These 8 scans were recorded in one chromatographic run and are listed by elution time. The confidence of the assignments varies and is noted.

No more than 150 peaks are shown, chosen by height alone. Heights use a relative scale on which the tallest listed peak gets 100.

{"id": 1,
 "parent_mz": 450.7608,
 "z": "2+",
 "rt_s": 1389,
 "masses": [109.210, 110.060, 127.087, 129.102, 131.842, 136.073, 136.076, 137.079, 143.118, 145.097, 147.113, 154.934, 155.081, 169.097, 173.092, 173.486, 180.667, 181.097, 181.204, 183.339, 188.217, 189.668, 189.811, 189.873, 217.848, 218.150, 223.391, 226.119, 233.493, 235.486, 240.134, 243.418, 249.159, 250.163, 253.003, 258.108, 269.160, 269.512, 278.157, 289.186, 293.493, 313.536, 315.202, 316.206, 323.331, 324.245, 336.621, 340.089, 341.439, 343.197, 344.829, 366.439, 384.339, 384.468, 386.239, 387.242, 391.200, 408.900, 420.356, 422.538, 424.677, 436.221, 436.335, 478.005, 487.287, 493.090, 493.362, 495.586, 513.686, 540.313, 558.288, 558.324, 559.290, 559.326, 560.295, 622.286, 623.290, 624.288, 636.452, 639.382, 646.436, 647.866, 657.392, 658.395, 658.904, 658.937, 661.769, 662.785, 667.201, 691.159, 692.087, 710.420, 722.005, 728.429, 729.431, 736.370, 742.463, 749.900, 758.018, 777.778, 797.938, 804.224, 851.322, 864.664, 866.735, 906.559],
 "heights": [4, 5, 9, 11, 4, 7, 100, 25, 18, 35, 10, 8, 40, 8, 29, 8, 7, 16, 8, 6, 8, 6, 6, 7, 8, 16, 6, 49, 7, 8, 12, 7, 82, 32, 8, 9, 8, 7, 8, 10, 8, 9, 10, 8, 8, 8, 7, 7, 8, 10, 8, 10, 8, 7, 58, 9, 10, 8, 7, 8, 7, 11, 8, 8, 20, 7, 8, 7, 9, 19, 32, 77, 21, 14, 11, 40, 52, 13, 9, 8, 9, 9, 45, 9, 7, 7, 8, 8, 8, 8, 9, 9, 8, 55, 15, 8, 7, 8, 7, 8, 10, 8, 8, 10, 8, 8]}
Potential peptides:
1. ATGLPTAAAK 99%
PTMs: none
Formula: C39H69N11O13
Calculated monoisotopic mass: 899.5076 Da
Bond coverage: 5 of 9
Order taken from the database: A1-T2, G3-L4, P5-A7
Explained peaks:
- 558.32: y_6
- 728.43: y_8
- 155.08: b_2-H2O
- 145.10: a_2
- 173.09: b_2
- 540.31: y_6-H2O
- 218.15: y_2
- 729.43: y_8 M+1
- 559.33: y_6 M+1
- 129.10: y_1-H2O
- 315.20: a_4
- 289.19: y_3
- 343.20: b_4
- 147.11: y_1
- 710.42: y_8-H2O

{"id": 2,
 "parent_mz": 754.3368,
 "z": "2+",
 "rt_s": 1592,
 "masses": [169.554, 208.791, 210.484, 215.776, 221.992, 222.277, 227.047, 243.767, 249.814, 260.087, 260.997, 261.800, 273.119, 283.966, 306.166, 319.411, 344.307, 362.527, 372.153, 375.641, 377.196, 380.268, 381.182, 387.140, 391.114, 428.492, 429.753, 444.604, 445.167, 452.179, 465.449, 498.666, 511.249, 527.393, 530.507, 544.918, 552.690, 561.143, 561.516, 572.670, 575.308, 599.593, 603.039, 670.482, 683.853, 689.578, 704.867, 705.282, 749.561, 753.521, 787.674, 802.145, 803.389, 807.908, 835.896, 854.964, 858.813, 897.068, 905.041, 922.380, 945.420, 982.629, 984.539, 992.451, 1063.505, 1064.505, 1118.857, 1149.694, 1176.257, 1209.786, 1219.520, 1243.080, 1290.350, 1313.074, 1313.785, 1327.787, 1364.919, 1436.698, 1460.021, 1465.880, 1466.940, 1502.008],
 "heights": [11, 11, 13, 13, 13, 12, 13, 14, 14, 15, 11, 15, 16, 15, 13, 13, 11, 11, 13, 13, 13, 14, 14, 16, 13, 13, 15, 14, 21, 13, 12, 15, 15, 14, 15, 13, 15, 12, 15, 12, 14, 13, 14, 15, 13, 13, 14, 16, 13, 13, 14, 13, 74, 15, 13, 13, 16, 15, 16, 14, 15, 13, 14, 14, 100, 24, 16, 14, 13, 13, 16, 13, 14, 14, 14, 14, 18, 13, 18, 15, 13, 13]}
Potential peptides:
1. DGSGQPYPTSEQNK 60%
2. something else 40%
Explained peaks:
- 1063.51: y_9
- 803.39: y_7
- 1064.51: y_9 M+1
- 445.17: b_5
- 705.28: b_7
- 260.09: b_3

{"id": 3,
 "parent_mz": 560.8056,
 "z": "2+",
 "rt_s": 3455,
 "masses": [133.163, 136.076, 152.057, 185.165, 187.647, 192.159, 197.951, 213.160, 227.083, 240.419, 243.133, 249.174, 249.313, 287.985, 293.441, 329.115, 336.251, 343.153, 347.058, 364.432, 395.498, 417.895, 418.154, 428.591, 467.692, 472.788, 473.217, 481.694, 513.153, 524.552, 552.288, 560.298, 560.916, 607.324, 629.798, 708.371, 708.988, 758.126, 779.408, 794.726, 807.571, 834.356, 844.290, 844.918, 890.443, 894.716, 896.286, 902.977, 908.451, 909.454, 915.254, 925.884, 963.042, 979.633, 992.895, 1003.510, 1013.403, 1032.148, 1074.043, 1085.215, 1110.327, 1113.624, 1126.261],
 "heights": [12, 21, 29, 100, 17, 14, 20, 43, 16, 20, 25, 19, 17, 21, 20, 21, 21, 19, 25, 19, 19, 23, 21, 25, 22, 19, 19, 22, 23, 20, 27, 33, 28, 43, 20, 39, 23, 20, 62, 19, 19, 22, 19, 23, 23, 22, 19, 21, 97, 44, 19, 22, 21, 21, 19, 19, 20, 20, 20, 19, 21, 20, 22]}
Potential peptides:
1. VLEATTVMTR 90%
PTMs: none
Formula: C47H85N13O16S
Calculated monoisotopic mass: 1119.5958 Da
Bond coverage: 4 of 9
Order taken from the database: V1-L2, T6-R10
Explained peaks:
- 185.17: a_2
- 908.45: y_8
- 779.41: y_7
- 909.45: y_8 M+1
- 213.16: b_2
- 607.32: y_5
- 708.37: y_6
- 552.29: parent-NH3²⁺
- 890.44: y_8-H2O

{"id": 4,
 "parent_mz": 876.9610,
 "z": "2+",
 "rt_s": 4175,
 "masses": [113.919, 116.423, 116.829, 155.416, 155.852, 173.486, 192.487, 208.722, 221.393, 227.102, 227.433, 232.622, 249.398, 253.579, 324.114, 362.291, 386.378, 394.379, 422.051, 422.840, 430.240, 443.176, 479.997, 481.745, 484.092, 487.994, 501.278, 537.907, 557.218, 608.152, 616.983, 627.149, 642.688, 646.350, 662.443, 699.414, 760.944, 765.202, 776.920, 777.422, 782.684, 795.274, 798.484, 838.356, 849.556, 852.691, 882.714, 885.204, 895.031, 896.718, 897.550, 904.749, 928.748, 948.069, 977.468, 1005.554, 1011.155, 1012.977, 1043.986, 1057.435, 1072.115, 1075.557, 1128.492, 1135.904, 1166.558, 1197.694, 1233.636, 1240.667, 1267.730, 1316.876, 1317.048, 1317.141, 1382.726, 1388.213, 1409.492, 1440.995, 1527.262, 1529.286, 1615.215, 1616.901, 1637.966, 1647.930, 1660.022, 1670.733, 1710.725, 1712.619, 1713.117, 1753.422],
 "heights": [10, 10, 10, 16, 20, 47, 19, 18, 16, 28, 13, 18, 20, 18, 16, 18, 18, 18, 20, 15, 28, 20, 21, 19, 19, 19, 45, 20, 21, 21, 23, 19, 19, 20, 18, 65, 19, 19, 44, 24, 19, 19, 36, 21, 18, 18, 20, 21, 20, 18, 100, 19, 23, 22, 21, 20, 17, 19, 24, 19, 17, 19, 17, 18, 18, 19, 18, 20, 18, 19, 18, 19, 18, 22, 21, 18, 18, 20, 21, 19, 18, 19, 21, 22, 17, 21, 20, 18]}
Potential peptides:
1. EAPEESNVVVVVAPASR 90%
PTMs: none
Formula: C75H125N21O27
Calculated monoisotopic mass: 1751.9054 Da
Bond coverage: 7 of 16
Order taken from the database: E1-A2, P3-E5, S6-V8, P14-R17
Explained peaks:
- 897.55: y_9
- 699.41: y_7
- 501.28: y_5
- 776.92: y_15²⁺
- 798.48: y_8
- 430.24: y_4
- 777.42: y_15²⁺ M+1
- 838.36: b_8-H2O
- 1197.69: y_12

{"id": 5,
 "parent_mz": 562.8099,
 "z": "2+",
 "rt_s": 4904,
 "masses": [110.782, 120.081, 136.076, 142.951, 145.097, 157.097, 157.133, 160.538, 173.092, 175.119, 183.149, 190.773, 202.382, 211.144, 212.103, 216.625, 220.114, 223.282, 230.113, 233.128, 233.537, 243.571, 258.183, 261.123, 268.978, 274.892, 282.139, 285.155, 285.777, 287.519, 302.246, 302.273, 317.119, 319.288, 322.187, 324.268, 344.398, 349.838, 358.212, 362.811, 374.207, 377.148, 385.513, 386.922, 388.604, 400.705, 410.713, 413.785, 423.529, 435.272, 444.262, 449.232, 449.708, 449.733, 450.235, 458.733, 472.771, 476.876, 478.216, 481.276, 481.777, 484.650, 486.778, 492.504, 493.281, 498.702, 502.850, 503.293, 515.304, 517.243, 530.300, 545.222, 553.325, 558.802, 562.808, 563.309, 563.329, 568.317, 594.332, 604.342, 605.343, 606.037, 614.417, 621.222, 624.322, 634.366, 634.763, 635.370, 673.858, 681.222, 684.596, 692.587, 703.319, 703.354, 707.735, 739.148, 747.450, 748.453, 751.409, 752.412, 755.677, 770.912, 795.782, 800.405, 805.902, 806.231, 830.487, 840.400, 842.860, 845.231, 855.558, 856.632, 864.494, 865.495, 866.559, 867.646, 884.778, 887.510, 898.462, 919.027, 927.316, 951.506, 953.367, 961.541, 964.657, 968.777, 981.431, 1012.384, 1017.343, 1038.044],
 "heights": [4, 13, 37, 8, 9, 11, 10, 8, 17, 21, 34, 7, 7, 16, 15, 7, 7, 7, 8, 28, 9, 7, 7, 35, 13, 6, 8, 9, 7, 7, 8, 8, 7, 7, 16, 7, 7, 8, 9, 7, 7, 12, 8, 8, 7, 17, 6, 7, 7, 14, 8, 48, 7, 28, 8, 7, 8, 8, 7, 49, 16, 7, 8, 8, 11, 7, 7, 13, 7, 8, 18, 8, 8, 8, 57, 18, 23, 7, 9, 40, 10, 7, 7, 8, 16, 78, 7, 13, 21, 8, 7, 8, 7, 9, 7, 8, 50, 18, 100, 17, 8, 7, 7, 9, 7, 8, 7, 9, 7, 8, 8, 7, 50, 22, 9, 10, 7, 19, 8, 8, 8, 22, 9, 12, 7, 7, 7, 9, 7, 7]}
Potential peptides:
1. YPLFTTINR 99%
PTMs: none
Formula: C53H81N13O14
Calculated monoisotopic mass: 1123.6026 Da
Bond coverage: 6 of 8
Order taken from the database: T6-N8
Explained peaks:
- 751.41: y_6
- 562.81: parent²⁺
- 864.49: y_7
- 481.28: y_8²⁺
- 604.34: y_5
- 136.08: imm(Y)
- 261.12: b_2
- 233.13: a_2
- 865.50: y_7 M+1
- 175.12: y_1
- 563.31: parent²⁺ M+1
- 752.41: y_6 M+1
- 481.78: y_8²⁺ M+1
- 503.29: y_4
- 120.08: imm(F)
- 961.54: y_8
- 605.34: y_5 M+1
- 358.21: int. PLF
- 374.21: b_3
Likely interfering peptide: ATGM(ox)IAQLFR/2 at m/z 562.30, with b_2 173.09, b_3 230.11, y_2 322.19, b_4 377.15, y_3 435.27, y_4 563.33, y_5 634.37, y_6 747.45, y_8 951.51

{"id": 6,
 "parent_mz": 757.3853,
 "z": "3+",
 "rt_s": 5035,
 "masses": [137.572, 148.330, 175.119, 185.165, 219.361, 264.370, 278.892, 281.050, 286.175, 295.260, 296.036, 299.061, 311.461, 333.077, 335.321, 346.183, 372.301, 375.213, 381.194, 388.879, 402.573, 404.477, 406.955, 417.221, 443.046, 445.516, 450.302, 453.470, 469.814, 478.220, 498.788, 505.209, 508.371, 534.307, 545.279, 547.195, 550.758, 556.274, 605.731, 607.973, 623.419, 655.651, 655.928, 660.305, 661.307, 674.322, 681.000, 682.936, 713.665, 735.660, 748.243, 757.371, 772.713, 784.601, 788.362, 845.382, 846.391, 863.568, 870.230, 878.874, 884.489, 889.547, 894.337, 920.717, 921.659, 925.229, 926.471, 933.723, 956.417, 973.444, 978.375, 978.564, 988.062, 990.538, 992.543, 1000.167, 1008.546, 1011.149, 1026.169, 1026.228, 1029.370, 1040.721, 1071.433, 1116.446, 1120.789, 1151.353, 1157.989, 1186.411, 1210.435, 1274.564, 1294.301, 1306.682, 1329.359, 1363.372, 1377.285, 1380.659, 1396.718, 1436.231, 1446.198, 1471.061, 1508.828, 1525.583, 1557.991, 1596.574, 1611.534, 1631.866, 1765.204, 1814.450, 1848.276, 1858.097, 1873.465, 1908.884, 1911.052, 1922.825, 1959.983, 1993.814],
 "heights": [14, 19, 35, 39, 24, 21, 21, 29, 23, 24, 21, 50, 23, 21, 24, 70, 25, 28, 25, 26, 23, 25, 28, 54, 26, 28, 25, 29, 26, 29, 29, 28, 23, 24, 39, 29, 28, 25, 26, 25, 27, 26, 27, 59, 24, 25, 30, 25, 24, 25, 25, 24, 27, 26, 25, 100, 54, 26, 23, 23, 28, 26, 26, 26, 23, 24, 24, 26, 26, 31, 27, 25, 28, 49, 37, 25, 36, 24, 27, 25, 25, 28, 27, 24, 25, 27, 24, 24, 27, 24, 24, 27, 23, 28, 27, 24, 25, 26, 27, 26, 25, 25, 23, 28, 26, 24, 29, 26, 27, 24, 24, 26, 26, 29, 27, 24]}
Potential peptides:
1. VLQEVNSLLATEQGQDQAGGGR 90%
PTMs: none
Formula: C93H156N30O36
Calculated monoisotopic mass: 2269.1299 Da
Bond coverage: 9 of 21
Order taken from the database: V1-L9, A10-E12
Explained peaks:
- 845.38: y_9
- 346.18: y_4
- 660.31: y_7
- 846.39: y_9 M+1
- 417.22: y_5
- 185.17: a_2
- 545.28: y_6
- 175.12: y_1
- 973.44: y_10
- 478.22: y_10-H2O²⁺
- 956.42: y_10-NH3
- 788.36: y_8
- 978.56: b_9-H2O
- 661.31: y_7 M+1
- 1274.56: y_13

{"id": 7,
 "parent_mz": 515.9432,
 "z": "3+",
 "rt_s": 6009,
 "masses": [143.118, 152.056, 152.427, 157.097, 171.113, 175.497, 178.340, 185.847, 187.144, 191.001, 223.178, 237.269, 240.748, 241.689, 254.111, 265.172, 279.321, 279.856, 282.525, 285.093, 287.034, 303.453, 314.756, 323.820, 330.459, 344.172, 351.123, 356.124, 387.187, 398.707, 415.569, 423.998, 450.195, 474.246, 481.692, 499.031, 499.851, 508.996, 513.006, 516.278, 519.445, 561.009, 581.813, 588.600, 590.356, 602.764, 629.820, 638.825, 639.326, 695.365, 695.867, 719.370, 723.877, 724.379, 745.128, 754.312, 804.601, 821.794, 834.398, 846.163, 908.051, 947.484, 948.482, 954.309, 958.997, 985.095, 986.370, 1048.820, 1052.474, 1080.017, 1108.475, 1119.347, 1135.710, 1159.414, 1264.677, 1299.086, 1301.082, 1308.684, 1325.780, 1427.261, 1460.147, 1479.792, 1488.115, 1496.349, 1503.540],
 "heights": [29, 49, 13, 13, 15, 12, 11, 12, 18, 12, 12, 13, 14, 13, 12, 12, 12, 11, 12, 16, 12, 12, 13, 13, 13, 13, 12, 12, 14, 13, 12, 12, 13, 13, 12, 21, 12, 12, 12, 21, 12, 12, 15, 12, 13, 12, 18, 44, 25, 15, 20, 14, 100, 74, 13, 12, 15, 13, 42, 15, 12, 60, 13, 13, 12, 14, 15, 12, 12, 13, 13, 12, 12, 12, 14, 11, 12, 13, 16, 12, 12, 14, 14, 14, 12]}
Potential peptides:
1. VGLDTILDEEKWK 99%
PTMs: none
Formula: C70H112N16O23
Calculated monoisotopic mass: 1544.8086 Da
Bond coverage: 6 of 12
Order taken from the database: D4-I6, E9-K13
Explained peaks:
- 723.88: y_12²⁺
- 724.38: y_12²⁺ M+1
- 947.48: y_7
- 638.83: y_10²⁺
- 834.40: y_6
- 639.33: y_10²⁺ M+1
- 695.87: y_11²⁺ M+1
- 629.82: y_10-H2O²⁺
- 695.37: y_11²⁺
- 387.19: int. EEK
- 719.37: y_5
- 474.25: y_7²⁺
- 948.48: y_7 M+1
- 157.10: b_2

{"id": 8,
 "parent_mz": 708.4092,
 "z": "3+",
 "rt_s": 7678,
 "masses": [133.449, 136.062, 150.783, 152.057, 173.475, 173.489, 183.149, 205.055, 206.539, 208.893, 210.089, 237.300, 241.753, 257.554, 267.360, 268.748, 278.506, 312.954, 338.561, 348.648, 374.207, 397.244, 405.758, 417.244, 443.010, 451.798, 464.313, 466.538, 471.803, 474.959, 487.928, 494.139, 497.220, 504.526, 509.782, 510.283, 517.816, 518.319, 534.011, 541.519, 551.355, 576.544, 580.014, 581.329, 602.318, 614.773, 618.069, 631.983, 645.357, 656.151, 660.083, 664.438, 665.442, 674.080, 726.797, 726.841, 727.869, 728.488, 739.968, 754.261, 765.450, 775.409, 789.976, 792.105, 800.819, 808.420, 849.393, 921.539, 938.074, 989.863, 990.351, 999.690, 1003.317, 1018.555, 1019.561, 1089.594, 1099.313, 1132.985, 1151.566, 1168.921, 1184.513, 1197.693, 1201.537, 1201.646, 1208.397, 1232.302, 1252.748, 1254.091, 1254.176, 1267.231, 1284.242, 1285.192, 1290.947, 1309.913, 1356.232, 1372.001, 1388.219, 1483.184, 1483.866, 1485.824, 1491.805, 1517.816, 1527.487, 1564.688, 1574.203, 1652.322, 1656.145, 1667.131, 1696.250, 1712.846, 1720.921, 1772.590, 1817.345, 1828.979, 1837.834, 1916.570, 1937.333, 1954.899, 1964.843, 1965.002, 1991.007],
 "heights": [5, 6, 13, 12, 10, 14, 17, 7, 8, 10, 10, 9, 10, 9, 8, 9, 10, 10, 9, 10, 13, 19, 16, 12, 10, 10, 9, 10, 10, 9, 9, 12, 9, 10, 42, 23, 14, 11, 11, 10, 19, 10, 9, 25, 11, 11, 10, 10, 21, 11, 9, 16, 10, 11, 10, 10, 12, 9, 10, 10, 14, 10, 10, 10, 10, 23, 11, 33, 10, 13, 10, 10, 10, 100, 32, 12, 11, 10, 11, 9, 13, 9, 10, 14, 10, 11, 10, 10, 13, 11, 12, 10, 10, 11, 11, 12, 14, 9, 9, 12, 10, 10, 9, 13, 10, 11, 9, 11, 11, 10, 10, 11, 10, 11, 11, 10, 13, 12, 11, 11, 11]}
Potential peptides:
1. QVLPLLEQLAPLYLDAAAGK 85%
2. something else 15%
PTMs: none
Formula: C99H163N23O28
Calculated monoisotopic mass: 2122.2038 Da
Bond coverage: 8 of 19
Order taken from the database: Q1-L5, E7-Q8, P11-L12, L14-D15, A16-K20
Explained peaks:
- 1018.56: y_10
- 509.78: y_10²⁺
- 921.54: b_8
- 1019.56: y_10 M+1
- 581.33: int. PLLEQ
- 808.42: y_8
- 510.28: y_10²⁺ M+1
- 645.36: y_7
- 551.36: b_5
- 664.44: b_6
- 374.21: int. PLY
- 417.24: y_5
- 1089.59: y_11
- 602.32: int. PLYLD
- 665.44: b_6 M+1

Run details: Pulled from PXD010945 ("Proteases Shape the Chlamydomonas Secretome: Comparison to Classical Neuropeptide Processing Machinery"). Sampled organism(s): Chlamydomonas reinhardtii. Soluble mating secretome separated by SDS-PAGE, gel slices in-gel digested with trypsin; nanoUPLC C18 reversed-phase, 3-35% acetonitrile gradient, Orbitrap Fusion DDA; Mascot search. Sample details: material: soluble secretome of mating gametes; extract: SDS-PAGE gel slice, tryptic digest. Proteins were digested with trypsin. Instrument: Orbitrap Fusion.